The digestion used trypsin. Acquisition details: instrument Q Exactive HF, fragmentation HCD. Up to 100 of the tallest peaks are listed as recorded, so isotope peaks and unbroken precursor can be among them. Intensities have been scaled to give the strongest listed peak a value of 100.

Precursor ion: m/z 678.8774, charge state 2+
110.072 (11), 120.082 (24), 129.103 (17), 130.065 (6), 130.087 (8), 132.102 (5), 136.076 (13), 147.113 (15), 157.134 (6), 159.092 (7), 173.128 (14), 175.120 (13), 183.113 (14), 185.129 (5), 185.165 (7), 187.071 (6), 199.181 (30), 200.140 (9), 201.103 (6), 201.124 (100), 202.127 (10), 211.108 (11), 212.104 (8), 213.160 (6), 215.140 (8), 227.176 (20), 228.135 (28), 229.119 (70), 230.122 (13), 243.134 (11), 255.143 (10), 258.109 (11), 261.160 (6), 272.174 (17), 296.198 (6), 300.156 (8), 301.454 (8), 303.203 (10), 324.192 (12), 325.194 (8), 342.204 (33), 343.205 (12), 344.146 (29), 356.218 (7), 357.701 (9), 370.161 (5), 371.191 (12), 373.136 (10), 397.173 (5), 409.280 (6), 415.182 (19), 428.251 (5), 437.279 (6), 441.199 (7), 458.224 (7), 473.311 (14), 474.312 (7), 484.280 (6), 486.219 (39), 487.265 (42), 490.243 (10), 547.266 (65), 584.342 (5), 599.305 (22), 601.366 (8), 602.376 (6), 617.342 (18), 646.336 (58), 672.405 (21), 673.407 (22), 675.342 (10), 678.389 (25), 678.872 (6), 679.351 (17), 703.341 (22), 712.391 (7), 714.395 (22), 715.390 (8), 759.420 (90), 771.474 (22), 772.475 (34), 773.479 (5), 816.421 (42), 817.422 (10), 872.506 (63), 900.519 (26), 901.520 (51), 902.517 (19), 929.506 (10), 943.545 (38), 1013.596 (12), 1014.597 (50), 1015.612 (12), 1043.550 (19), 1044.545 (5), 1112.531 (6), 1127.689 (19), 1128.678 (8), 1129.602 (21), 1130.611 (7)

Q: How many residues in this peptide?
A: Peptide length = 12 residues.

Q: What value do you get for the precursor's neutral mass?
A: 1355.740 Da, calculated as (m/z − 1.00728) × 2.

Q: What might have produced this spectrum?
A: SLLNILTDPNTR
Estimated confidence: very strong, 99%

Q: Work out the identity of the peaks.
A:
* 201.12 = b2
* 487.27 = y4
* 816.42 = y7
* 703.34 = y6
* 1043.55 = y9
* 173.13 = a2
* 183.11 = b2-H2O
* 175.12 = y1
* 929.51 = y8
* 817.42 = y7 isotope
* 202.13 = b2 isotope
* 296.20 = b3-H2O
* 428.25 = b4
* 1044.55 = y9 isotope
Probably co-isolated: DLDAAILVGSMPR, charge 2, m/z 679.36; its peaks: b2 229.12, y2 272.17, b3 344.15, b4 415.18, b5 486.22, y4 490.24, y5 547.27, b6 599.31, y6 646.34, b7 712.39, y7 759.42, y8 872.51, y9 943.55, y11 1129.60